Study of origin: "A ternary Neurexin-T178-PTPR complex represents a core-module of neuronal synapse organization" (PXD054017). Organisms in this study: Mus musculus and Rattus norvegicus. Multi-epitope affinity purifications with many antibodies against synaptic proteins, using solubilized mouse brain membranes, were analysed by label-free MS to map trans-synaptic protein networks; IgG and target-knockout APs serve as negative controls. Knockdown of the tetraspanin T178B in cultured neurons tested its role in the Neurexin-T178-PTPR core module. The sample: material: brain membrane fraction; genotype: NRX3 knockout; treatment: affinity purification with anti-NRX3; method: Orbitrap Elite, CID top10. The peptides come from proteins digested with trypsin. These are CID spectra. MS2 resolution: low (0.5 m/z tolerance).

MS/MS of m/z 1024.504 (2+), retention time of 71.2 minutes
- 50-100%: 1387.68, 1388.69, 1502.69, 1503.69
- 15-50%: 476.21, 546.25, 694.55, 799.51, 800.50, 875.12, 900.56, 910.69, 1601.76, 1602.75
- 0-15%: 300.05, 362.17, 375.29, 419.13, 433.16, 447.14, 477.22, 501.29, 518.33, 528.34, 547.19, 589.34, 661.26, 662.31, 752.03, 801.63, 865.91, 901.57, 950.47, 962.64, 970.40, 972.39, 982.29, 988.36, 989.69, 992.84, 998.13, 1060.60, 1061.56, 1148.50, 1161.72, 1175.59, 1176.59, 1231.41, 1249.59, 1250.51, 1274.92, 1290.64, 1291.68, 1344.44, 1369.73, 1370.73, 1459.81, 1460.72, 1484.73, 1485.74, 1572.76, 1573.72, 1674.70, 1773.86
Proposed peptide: DLAFVDPDDC[Carbamidomethyl]TPLLTVTR
Assignment confidence: high
Not ruled out: n/a
Molecular formula: C89H142N22O31S | Monoisotopic mass: 2046.9932 Da | Explained intensity: 91% | Backbone bonds with an ion: 13 of 17 | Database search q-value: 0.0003
Peak identities: 375.29 (y3); 476.21 (y4); 589.34 (y5); 799.51 (y7); 900.56 (y8); 1060.60 (y9); 1175.59 (y10); 1290.64 (y11); 1387.68 (y12); 694.55 (y12^2+); 1502.69 (y13); 752.03 (y13^2+); 1601.76 (y14); 875.12 (y15^2+); 910.69 (y16^2+); 300.05 (b3); 447.14 (b4); 546.25 (b5); 661.26 (b6); 988.36 (b9); 1148.50 (b10); 1249.59 (b11); 1572.76 (b14); 1369.73 (y12-18); 1370.73 (y12-17); 1484.73 (y13-18); 1485.74 (y13-17); 865.91 (y15-18^2+); 528.34 (b5-18); 970.40 (b9-18); 1231.41 (b11-18); 419.13 (a4); 518.33 (a5); 477.22 (y4 M+1); 547.19 (b5 M+1); 662.31 (b6 M+1); 800.50 (y7 M+1); 901.57 (y8 M+1); 1061.56 (y9 M+1); 1176.59 (y10 M+1); 1250.51 (b11 M+1); 1291.68 (y11 M+1); 1388.69 (y12 M+1); 1503.69 (y13 M+1); 1573.72 (b14 M+1); 1602.75 (y14 M+1)